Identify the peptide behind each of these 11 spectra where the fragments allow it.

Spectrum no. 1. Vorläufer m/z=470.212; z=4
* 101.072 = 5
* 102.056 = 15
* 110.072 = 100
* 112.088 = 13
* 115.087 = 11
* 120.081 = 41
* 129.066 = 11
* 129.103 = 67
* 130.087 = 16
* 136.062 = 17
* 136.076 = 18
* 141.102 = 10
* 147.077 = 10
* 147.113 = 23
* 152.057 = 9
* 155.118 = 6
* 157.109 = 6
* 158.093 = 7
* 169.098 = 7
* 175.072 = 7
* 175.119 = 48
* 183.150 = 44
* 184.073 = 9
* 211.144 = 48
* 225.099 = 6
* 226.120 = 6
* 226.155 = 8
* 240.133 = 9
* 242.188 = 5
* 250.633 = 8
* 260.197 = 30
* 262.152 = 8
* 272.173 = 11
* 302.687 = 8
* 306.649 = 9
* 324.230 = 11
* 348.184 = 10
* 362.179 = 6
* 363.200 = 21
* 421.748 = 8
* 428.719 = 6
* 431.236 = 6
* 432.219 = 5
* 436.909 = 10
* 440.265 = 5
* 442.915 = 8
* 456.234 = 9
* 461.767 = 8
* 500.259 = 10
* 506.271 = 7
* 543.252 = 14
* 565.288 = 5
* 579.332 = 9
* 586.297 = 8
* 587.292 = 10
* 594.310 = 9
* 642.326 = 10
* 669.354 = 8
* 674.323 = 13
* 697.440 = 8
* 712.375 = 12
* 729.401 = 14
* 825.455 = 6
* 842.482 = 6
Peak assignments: y1 +R 175.119, y2 +S 262.152, y3 +T 363.200, y4 +H 500.259, y4 2+ 250.633, y5 +S 587.292, y6 +S 674.323, b2 +SS 175.072, b4 +TR 432.219, b6 +PG 586.297, b7 2+ +H 362.179, y1-H2O 157.109, y1-NH3 158.093, y8-H3PO4 2+ 428.719, a2 147.077, Imm-H 110.072, Imm-R-NH3 112.088
Best hit: SSTRPGHSNS[Phospho]ISSHTSR
Assignment confidence: strong, 85%
Alternative assignments: SSTRPGHS[Phospho]NSISSHTSR (very weak, 15%)
Protein match: Microtubule associated protein (NCU06277, Q7SB64) | Measured neutral mass: 1876.819 Da

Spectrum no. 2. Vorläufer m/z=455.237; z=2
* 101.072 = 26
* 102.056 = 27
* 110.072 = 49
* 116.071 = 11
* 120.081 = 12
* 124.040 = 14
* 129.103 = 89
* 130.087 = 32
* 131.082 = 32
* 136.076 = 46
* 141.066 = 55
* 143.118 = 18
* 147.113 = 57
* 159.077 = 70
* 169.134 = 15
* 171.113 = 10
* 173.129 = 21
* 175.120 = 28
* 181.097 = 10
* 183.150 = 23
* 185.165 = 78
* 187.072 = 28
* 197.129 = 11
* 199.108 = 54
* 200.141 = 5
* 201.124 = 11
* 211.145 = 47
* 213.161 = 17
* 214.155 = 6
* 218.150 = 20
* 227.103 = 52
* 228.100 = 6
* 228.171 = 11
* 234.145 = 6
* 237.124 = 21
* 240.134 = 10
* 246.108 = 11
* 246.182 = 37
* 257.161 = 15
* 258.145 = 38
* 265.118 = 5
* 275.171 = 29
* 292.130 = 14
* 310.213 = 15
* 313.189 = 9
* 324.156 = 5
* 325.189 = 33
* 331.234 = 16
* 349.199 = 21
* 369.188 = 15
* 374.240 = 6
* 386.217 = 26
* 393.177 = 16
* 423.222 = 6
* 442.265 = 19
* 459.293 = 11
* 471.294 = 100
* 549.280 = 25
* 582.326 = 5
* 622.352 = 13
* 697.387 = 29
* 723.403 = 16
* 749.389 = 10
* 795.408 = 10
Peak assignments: y1 +K 147.113, y2 +A 218.150, y3 +L 331.234, y4 +Q 459.293, y5 +Y 622.352, y6 +T 723.403, b2 +GE 187.072, y1-H2O 129.103, y1-NH3 130.087, y2-H2O 200.141, y2-NH3 201.124, y4-NH3 442.265, a2 159.077, internal QLA 313.189, internal TYQ 393.177, Imm-Q 101.072, Imm-E 102.056, Imm-Y 136.076
Best hit: GETYQLAK
Assignment confidence: very strong, 99%
Protein match: Fatty acid synthase subunit alpha (cel-1, V5IMT9) | Measured neutral mass: 908.459 Da

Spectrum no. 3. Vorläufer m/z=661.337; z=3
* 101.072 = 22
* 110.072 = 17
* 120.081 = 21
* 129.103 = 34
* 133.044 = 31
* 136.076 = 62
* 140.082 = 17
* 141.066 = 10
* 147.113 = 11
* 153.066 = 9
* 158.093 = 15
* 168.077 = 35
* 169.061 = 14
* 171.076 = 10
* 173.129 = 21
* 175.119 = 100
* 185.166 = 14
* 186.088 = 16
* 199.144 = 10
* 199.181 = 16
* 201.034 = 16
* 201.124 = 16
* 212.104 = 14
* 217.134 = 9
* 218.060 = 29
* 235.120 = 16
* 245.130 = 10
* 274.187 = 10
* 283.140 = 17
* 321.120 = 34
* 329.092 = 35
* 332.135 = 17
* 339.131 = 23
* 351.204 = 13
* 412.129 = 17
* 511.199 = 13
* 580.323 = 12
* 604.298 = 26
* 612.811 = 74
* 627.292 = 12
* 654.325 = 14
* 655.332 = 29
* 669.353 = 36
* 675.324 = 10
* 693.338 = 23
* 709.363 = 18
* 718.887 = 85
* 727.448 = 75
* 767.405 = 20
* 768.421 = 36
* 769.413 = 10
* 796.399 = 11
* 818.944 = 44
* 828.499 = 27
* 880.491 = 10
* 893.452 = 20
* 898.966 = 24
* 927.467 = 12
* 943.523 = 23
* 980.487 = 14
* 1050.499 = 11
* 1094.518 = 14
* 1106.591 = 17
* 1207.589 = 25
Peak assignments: y1 +R 175.119, y4 +YNK 580.323, y5 +E 709.363, y7 +RD 980.487, y9 2+ +PF 612.811, y10 2+ +I 669.353, y11 2+ +V 718.887, y12 2+ +V 768.421, y13 2+ +T 818.944, y14 2+ +C[Carbamidomethyl] 898.966, y15 2+ +G 927.467, b2 +QG 186.088, y9-NH3 1207.589, y9-NH3 2+ 604.298, b2-H2O 168.077, b2-NH3 169.061, b3-NH3 329.092, b6-H2O 627.292, a1 101.072, a2 158.093, precursor-H2O 3+ 655.332, internal TV-CO 173.129, internal VV 199.144, internal TV 201.124, internal PF-CO 217.134, internal GC[Carbamidomethyl] 218.060, internal PF 245.130, Imm-F 120.081, Imm-C(cam) 133.044, Imm-Y 136.076
Best hit: QGC[Carbamidomethyl]TVVIPFRDEYNKR
Assignment confidence: very strong, 99%
Protein match: NADH-ubiquinone oxidoreductase 40 kDa subunit, mitochondrial (nuo40, P25284) | Measured neutral mass: 1980.989 Da

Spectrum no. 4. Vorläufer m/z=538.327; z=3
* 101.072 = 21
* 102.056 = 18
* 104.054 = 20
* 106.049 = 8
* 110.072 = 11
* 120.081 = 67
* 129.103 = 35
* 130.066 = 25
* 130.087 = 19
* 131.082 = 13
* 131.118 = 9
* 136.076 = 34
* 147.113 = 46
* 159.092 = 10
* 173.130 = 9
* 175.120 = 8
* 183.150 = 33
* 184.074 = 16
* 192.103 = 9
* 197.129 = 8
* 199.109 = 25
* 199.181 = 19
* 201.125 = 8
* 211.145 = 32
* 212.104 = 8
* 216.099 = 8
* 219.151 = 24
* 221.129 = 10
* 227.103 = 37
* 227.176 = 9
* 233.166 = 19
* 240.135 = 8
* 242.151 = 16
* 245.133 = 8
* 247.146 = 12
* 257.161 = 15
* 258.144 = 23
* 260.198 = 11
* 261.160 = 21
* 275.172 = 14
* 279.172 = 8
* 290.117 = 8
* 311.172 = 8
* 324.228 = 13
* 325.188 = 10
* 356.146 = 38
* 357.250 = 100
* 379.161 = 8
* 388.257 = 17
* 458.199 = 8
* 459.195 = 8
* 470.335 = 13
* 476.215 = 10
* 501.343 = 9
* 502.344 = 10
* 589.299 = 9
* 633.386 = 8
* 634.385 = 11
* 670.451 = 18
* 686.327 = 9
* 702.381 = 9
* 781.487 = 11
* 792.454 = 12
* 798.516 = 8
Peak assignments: y1 +K 147.113, y2 +L 260.198, y3 +P 357.250, y4 +I 470.335, y6 +SI 670.451, y7 +Q 798.516, b3 +YTN 379.161, b4 +P 476.215, b5 +L 589.299, b6 +L 702.381, y1-H2O 129.103, y1-NH3 130.087, y7-NH3 781.487, internal PLL 324.228, internal NPL 325.188, Imm-Q 101.072, Imm-Y 136.076
Best hit: YTNPLLIQSIIPLK
Assignment confidence: very strong, 99%
Protein match: Inorganic phosphate transporter (NCU08743, Q7SCF2) | Measured neutral mass: 1611.959 Da

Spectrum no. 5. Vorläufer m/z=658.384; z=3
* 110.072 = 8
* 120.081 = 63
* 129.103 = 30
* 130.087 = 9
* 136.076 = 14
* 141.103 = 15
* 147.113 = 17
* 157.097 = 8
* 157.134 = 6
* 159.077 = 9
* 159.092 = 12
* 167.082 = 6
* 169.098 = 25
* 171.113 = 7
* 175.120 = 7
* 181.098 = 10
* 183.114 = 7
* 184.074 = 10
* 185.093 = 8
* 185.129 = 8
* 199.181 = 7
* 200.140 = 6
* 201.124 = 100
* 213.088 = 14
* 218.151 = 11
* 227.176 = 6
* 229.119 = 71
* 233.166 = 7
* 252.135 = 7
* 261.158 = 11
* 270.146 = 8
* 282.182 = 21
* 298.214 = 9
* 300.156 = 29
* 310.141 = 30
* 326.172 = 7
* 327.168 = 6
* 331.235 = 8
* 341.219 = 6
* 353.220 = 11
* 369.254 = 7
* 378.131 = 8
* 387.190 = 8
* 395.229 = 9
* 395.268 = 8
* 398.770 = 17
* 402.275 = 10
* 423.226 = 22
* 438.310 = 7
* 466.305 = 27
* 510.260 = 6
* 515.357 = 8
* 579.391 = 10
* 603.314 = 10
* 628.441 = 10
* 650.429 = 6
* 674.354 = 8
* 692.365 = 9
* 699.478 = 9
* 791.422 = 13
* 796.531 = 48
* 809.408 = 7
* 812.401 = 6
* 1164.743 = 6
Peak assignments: y1 +K 147.113, y2 +A 218.151, y3 +L 331.235, y4 +A 402.275, y5 +L 515.357, y6 +I 628.441, y7 +A 699.478, y8 +P 796.531, y8 2+ 398.770, y12 1164.743, b2 +DL 229.119, b3 +A 300.156, b4 +S 387.190, b8 809.408, y1-H2O 129.103, y1-NH3 130.087, y2-H2O 200.140, a2 201.124, internal PTA-H2O 252.135, internal PTA 270.146, internal PAI 282.182, internal AIL 298.214, internal PPD 310.141, internal PDL 326.172, internal AILA 369.254, internal PAIL 395.268, internal PPDL 423.226, internal PAILA 466.305, internal PAILAL 579.391
Best hit: DLASPPDLPTAVPAILALAK
Assignment confidence: very strong, 99%
Protein match: Deoxyhypusine hydroxylase (lia1, Q7S891) | Measured neutral mass: 1972.130 Da

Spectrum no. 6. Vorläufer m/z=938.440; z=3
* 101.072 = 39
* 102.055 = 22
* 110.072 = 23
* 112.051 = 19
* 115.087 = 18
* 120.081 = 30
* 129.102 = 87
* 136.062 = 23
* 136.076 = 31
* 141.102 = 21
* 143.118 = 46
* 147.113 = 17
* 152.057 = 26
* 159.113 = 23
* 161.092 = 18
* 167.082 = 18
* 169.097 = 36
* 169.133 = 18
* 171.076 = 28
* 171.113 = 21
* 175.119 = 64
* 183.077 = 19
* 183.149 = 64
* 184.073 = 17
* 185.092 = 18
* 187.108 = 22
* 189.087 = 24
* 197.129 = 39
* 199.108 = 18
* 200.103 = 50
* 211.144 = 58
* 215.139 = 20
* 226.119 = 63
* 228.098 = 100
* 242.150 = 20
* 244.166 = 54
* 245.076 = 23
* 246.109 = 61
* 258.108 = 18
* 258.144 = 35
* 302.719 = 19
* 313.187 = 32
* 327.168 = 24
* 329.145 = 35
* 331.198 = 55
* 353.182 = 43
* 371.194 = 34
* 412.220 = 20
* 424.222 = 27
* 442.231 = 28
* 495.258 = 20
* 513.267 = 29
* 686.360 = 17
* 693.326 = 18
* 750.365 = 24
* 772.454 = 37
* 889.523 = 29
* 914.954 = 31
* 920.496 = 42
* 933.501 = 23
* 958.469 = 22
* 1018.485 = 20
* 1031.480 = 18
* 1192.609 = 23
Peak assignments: y1 +K 147.113, y2 +P 244.166, b2 +TS 189.087, b3 +G 246.109, y1-H2O 129.102, y3-H3PO4 313.187, y4-H3PO4 442.231, y8-H3PO4 920.496, y11-H3PO4 1192.609, y16-H3PO4 2+ 914.954, y17-H3PO4 2+ 958.469, b2-H2O 171.076, b3-H2O 228.098, b5-H2O 412.220, a2 161.092, internal GIA 242.150, internal SGI 258.144, internal PQT 327.168, internal AQE 329.145, internal QEI-H2O 353.182, internal QEI 371.194, Imm-Q 101.072, Imm-E 102.055, Imm-F 120.081, Imm-Y 136.076
Best hit: TSGIAQEISPQTFYSNAPQRPES[Phospho]PK
Assignment confidence: strong, 85%
Protein match: Ubiquitin-like protease family profile domain-containing protein (NCU01366, V5IP91) | Measured neutral mass: 2812.298 Da

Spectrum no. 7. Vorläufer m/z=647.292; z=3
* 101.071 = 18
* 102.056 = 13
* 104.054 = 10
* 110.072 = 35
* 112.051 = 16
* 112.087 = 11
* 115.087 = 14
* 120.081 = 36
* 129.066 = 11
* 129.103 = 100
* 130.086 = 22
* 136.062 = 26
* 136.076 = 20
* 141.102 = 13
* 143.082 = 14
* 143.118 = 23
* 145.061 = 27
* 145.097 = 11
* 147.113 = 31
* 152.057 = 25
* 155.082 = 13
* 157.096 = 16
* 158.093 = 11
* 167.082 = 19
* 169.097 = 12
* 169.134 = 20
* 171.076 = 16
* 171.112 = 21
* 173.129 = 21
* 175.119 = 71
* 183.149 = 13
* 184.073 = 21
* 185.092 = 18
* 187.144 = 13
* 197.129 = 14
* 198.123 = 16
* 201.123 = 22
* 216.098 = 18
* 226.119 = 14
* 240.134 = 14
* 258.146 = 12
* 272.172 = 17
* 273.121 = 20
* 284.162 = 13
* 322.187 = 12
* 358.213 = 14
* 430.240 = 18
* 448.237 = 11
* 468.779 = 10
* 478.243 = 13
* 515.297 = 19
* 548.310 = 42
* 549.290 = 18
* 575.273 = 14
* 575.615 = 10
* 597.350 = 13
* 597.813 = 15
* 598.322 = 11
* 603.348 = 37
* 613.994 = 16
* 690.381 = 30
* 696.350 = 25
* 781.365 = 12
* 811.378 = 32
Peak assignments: y1 +K 147.113, y6 603.348, y7 +S 690.381, b2 +LG 171.112, b3 +S 258.146, y1-H2O 129.103, y1-NH3 130.086, b3-H2O 240.134, a2 143.118, Imm-H 110.072
Best hit: LGSSHSNADS[Phospho]TLSPSSGKK
Assignment confidence: weak, 40%
Alternative assignments: LGSSHSNADST[Phospho]LSPSSGKK (very weak, 15%); LGSSHS[Phospho]NADSTLSPSSGKK (very weak, 15%); LGSS[Phospho]HSNADSTLSPSSGKK (very weak, 10%)
Measured neutral mass: 1938.854 Da

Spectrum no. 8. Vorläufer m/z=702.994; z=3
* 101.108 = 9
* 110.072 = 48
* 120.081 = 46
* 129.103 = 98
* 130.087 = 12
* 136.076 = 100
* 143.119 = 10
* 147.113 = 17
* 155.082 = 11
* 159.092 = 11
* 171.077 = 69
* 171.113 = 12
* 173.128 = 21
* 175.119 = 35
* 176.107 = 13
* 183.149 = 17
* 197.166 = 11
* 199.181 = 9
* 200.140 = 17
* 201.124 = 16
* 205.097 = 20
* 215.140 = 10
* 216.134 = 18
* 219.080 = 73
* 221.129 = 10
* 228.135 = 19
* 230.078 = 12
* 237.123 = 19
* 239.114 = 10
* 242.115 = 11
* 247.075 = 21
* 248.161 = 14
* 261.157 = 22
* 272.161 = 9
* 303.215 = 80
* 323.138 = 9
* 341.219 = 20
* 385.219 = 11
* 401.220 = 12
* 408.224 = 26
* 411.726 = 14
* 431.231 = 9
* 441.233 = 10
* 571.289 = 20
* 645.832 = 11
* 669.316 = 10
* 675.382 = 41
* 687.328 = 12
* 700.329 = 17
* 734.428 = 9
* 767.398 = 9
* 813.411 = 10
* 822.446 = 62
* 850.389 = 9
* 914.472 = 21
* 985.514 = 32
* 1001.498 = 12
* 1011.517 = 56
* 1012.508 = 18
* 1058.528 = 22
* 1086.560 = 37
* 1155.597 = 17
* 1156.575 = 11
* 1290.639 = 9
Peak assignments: y1 +K 147.113, y3 +GG 261.157, y4 +F 408.224, y5 +Y 571.289, y6 +E 700.329, y7 +I 813.411, y8 +T 914.472, y9 +P 1011.517, b2 +DM 247.075, b15 2+ 850.389, y1-H2O 129.103, y1-NH3 130.087, a2 219.080, internal GGD 230.078, internal PTIE 441.233, Imm-K 101.108, Imm-F 120.081, Imm-Y 136.076
Best hit: DMYGGDESKIPTIEYFGGK
Assignment confidence: very strong, 99%
Protein match: Fatty acid synthase subunit beta (cel-2, V5IMJ4) | Measured neutral mass: 2105.960 Da

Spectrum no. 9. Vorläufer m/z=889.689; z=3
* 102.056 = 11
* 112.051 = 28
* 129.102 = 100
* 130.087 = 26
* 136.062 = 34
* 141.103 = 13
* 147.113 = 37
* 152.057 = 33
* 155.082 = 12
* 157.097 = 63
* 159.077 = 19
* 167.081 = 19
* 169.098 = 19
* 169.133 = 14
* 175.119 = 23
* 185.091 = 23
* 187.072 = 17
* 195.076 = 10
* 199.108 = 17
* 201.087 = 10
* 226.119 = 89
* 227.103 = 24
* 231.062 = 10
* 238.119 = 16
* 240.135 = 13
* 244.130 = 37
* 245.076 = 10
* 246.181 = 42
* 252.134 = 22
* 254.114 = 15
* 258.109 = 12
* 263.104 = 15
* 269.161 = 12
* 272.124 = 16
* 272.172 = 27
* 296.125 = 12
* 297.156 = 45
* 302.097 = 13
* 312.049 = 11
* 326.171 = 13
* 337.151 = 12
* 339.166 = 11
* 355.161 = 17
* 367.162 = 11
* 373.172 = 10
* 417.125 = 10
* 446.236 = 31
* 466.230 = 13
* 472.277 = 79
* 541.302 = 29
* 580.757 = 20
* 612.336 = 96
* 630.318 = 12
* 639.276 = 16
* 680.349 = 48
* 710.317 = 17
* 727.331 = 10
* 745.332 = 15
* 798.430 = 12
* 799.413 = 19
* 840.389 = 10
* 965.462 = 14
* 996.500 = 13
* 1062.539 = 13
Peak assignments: y1 +K 147.113, y2 +V 246.181, y4 +PE 472.277, y5 +S[Phospho] 639.276, y6 +A 710.317, b2 +GV 157.097, b3 +S 244.130, y1-NH3 130.087, y5-H3PO4 541.302, y6-H3PO4 612.336, y8-H3PO4 798.430, b3-H2O 226.119, b4-H2O 297.156, a2 129.102, internal AP-CO 141.103, internal SA 159.077, internal PS-H2O 167.081, internal AP 169.098, internal PS 185.091, internal DA 187.072, internal PE-CO 199.108, internal PE 227.103, internal DD 231.062, internal DE 245.076, internal PSS-H2O 254.114, internal PSS 272.124, internal DAD 302.097, internal PEV 326.171, internal PSST 373.172, internal DADD 417.125, Imm-E 102.056
Best hit: GVSAPSSTTGVDADDDES[Phospho]SVAS[Phospho]PEVK
Assignment confidence: moderate, 65%
Alternative assignments: GVSAPSS[Phospho]TTGVDADDDESSVAS[Phospho]PEVK (very weak, 5%)
Measured neutral mass: 2666.045 Da

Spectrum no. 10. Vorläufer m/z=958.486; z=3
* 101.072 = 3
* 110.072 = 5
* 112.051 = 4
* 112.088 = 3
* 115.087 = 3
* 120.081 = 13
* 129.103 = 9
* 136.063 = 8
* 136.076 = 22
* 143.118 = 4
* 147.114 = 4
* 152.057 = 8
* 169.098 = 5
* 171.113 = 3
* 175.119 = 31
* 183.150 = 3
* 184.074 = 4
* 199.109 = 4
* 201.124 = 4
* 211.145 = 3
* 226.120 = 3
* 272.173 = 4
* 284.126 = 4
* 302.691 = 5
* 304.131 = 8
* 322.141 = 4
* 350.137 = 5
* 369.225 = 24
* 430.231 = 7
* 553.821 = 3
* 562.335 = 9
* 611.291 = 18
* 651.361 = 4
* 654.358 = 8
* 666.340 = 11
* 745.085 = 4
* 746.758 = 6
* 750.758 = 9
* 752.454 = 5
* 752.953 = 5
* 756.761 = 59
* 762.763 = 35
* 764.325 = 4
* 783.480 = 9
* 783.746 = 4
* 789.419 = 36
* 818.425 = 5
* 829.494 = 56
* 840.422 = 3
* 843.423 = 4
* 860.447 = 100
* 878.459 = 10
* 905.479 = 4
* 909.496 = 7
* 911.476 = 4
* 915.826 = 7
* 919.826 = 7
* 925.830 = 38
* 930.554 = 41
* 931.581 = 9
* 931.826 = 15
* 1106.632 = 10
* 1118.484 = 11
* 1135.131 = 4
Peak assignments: y1 +R 175.119, y7 783.480, y10 2+ +PSR 562.335, y14 2+ 752.454, y16 2+ +PG 829.494, b3 +ASY 322.141, y10-NH3 1106.632, y10-NH3 2+ 553.821, b3-H2O 304.131, b12-H3PO4 1118.484, precursor-H3PO4 3+ 925.830, internal ADP 284.126, internal YAD 350.137, Imm-R-NH3 112.088, Imm-Y 136.076, y14 2+ M+1 752.953
Best hit: ASYADPGSGRSS[Phospho]PGPLAVPSRPVTPTLR
Assignment confidence: weak, 50%
Alternative assignments: ASYADPGS[Phospho]GRSSPGPLAVPSRPVTPTLR (very weak, 5%)
Measured neutral mass: 2872.436 Da

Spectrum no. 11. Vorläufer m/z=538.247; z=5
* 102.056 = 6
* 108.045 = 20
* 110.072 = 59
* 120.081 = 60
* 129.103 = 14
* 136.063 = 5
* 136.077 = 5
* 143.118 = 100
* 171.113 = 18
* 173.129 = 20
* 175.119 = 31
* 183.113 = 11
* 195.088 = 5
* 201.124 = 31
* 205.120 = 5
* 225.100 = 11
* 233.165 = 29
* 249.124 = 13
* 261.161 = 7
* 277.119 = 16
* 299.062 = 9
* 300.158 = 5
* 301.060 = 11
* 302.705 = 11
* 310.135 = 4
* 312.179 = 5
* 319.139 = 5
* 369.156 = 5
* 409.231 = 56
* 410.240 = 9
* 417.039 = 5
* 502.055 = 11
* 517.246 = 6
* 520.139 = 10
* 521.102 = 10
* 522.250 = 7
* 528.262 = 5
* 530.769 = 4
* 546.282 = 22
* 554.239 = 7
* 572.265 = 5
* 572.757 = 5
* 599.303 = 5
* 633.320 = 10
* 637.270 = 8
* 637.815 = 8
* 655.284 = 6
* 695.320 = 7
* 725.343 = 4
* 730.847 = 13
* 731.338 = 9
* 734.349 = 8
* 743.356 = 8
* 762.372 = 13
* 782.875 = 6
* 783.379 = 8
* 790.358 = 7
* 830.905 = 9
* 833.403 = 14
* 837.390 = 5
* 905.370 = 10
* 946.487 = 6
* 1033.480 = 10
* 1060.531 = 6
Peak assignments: y1 +R 175.119, y2 +H 312.179, y3 +P 409.231, y3 2+ 205.120, y5 +SH 633.320, y6 +E 762.372, y7 +A 833.403, y8 +L 946.487, y9 +N 1060.531, y9 2+ 530.769, y10 2+ +H 599.303, b2 +GL 171.113, y9-NH3 2+ 522.250, y14-H3PO4 2+ 734.349, y15-H3PO4 2+ 782.875, a2 143.118, internal LS-CO 173.129, internal LS-H2O 183.113, internal HG 195.088, internal LS 201.124, internal SH 225.100, Imm-E 102.056, Imm-H 110.072, y15-H3PO4 2+ M+1 783.379
Best hit: GLGSSHGQTLSPGGS[Phospho]SHNLAESHPHR
Assignment confidence: very weak, 35%
Alternative assignments: GLGSSHGQTLS[Phospho]PGGSSHNLAESHPHR (very weak, 30%); GLGSSHGQTLSPGGSS[Phospho]HNLAESHPHR (very weak, 20%)
Protein match: MHD domain-containing protein (NCU04427, Q7RZ47) | Measured neutral mass: 2686.199 Da

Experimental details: The sample originates from Neurospora crassa. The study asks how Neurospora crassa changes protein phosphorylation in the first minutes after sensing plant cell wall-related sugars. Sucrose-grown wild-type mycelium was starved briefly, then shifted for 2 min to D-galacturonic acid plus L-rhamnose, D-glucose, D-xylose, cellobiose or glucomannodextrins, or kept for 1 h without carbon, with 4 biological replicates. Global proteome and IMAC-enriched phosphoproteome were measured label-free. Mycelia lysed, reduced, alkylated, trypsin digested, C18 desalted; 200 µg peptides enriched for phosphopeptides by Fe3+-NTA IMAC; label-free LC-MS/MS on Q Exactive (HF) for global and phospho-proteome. Proteolysis was carried out with trypsin.